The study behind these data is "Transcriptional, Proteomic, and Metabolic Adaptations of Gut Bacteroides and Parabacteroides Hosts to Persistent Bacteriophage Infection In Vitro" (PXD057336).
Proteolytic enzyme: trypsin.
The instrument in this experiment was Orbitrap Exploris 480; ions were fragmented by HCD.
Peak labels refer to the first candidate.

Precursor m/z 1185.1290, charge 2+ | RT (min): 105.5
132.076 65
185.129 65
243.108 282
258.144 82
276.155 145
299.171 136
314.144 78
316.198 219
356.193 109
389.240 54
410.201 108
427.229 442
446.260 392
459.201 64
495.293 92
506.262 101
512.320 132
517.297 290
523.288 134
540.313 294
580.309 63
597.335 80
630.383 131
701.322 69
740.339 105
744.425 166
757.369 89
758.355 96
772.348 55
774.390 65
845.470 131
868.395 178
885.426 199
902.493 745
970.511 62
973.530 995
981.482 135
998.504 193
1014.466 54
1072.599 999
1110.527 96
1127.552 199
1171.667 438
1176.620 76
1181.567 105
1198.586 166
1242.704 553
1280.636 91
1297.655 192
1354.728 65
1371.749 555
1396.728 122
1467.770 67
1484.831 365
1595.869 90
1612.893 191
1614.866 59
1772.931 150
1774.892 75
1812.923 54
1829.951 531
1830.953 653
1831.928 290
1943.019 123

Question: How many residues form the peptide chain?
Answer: A total of 23 residues.

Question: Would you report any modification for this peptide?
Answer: Yes (carbamidomethylation on C7).

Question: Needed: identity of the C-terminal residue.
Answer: Lysine (K).

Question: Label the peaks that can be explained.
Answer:
y2: 276.155
y3: 389.240
y4: 446.260
y5: 517.297
y6: 630.383
y7: 744.425
y8: 845.470
y9: 902.493
y10: 973.530
y11: 1072.599
y12: 1171.667
y13: 1242.704
y14: 1371.749
y15: 1484.831
y16: 1612.893
y17: 1772.931
y18: 1829.951
y19: 1943.019
b2: 185.129
b3: 299.171
b4: 427.229
b5: 540.313
b6: 597.335
b7: 757.369
b8: 885.426
b9: 998.504
b10: 1127.552
b11: 1198.586
b12: 1297.655
b13: 1396.728
b14: 1467.770
y2-H2O: 258.144
y14-NH3: 1354.728
y16-NH3: 1595.869
y18-NH3: 1812.923
b4-NH3: 410.201
b5-NH3: 523.288
b6-NH3: 580.309
b7-NH3: 740.339
b8-NH3: 868.395
b9-NH3: 981.482
b10-NH3: 1110.527
b11-NH3: 1181.567
b12-NH3: 1280.636
a5: 512.320
a9: 970.511
precursor-NH3^2+: 1176.620
internal NQ: 243.108
internal ANQ: 314.144
internal NQL: 356.193
internal QLGC(cam): 459.201
y18 isotope: 1830.953

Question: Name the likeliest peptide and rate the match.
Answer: LANQLGC(cam)QLEAVVAGTNLAGIEK
Conf.: 99%